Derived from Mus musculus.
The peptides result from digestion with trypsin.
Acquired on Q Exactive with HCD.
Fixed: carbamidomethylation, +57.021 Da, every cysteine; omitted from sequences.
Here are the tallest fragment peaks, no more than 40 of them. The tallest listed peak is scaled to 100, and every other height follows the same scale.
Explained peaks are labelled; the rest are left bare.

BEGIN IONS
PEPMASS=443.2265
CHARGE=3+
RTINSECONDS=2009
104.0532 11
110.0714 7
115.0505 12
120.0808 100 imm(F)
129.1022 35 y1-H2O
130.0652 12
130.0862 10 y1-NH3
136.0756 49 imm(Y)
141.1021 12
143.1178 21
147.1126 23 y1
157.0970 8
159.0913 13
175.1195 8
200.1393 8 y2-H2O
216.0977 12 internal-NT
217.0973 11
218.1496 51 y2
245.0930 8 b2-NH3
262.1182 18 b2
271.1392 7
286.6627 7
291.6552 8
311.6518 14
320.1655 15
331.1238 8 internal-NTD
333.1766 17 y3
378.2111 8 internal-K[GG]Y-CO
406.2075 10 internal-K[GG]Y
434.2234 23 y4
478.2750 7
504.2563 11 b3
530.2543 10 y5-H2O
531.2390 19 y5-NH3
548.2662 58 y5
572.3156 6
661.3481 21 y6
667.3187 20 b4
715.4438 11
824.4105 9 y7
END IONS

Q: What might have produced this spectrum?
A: FNK[GG]YINTDAK (prob. 99%)